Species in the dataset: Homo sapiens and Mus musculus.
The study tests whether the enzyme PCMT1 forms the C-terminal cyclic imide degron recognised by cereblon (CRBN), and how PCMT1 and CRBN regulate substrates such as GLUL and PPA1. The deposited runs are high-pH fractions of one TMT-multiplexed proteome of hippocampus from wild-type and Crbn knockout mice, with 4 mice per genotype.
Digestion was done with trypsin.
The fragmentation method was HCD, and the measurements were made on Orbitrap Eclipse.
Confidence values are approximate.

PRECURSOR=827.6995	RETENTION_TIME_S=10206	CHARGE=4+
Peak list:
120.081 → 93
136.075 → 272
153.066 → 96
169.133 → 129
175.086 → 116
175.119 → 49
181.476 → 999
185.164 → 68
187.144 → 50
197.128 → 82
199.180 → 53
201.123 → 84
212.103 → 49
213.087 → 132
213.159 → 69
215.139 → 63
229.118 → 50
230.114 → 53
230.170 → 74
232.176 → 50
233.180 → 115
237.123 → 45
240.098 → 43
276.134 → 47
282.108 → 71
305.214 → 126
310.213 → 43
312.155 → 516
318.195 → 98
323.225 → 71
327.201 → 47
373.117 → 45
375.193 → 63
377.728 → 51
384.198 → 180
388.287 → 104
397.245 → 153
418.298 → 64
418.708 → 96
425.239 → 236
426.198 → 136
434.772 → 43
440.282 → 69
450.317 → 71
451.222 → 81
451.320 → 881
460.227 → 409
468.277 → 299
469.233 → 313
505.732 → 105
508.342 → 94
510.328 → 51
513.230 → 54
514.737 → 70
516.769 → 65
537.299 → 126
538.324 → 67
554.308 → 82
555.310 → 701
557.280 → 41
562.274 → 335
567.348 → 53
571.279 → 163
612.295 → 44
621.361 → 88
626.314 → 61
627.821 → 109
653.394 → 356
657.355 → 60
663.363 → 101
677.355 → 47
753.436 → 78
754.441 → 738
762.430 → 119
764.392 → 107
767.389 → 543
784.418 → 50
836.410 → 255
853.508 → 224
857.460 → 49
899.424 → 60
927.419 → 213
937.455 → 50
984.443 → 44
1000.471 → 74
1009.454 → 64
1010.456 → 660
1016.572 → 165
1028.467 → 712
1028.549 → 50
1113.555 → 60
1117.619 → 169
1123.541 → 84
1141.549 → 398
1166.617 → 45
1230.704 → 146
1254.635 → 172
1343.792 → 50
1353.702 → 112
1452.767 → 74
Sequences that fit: {"[+304.2071]-YSPDC[+57.0215]TIIVVSNPVDILTYVTW[+15.9949]K[+304.2071]": "very likely"}
Modifications: a TMTpro tag on the N-terminus, carbamidomethylation on C5, oxidation on W22 and a TMTpro tag on K23
Molecular formula: C140[13C]14H241N29[15N]4O44S
Theoretical neutral mass: 3306.7707 Da
Precursor error: -0.5 ppm
Cleavages seen: 17 of 22
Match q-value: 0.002
Protein match: L-lactate dehydrogenase B chain (Ldhb, P16125)
Species: Mus musculus
Observed mass: 3306.769 Da
Residues the ladder does not order: P3-D4, S11-D15
Ion assignments: 136.075: immonium Y; 169.133: PV-CO internal; 185.164: IV-CO internal; 187.144: TI-CO internal; 197.128: PV internal; 201.123: VT internal; 212.103: NP internal; 213.087: PD internal; 213.159: IV internal; 215.139: TI internal; 229.118: DI internal; 305.214: whole tag; 312.155: PVD internal; 327.201: y2^2+; 373.117: PDC[+57.0215] internal; 377.728: y3^2+; 425.239: PVDI internal; 426.198: NPVD internal; 440.282: a1; 451.320: y1; 468.277: b1; 537.299: b2-H2O; 538.324: PVDIL internal; 555.310: b2; 653.394: y2; 754.441: y3; 767.389: b4; 853.508: y4; 899.424: a5; 927.419: b5; 1000.471: a6; 1010.456: b6-H2O; 1016.572: y5; 1028.467: b6; 1113.555: a7; 1117.619: y6; 1123.541: b7-H2O; 1141.549: b7; 1230.704: y7; 1254.635: b8; 1343.792: y8; 1353.702: b9; 1452.767: b10